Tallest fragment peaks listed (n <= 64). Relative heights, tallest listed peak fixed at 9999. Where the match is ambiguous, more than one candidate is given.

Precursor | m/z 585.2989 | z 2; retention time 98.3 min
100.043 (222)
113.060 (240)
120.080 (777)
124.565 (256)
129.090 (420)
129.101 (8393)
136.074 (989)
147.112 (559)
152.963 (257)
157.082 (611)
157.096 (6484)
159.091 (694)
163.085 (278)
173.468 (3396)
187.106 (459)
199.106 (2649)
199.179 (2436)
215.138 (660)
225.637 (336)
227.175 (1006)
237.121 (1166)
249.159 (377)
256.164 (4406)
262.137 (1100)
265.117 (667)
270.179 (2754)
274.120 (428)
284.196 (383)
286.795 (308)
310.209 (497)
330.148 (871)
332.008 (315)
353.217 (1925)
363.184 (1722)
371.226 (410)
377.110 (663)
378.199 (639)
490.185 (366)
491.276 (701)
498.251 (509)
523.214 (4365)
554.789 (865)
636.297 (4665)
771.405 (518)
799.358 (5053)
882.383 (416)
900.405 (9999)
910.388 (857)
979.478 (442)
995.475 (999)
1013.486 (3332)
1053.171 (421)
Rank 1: [+43.0058]-LLTYLC[+57.0215]TDK (fairly confident, 85%)
Modifications: carbamylation on the N-terminus and carbamidomethylation on C6
Formula: C51H84N12O17S
Calculated mass: 1168.5798 Da
Mass error: +2.9 ppm
Explained intensity: 68%
Bond coverage: 8 of 8
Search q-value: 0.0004
Ion assignments:
- a1, 129.101
- imm Y, 136.074
- y1, 147.112
- b1, 157.096
- internal LT, 215.138
- internal TY-CO, 237.121
- y2, 262.137
- internal TY, 265.117
- b2, 270.179
- internal LC[+57.0215], 274.120
- b3-H2O, 353.217
- y3, 363.184
- b3, 371.226
- internal C[+57.0215]TD, 377.110
- internal LTY, 378.199
- y4, 523.214
- y5, 636.297
- y6, 799.358
- y7, 900.405
- y8-H2O, 995.475
- y8, 1013.486

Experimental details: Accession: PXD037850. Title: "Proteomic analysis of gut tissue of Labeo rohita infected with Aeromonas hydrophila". The sample material stems from Labeo rohita. SDS lysis, FASP trypsin digestion, C18 tip cleanup; 1 ug peptides on Easy-nLC 1200 with Orbitrap Fusion, 120 min gradient, DDA, label-free quantification. The sample was digested using trypsin. Acquisition details: instrument Orbitrap Fusion, fragmentation HCD.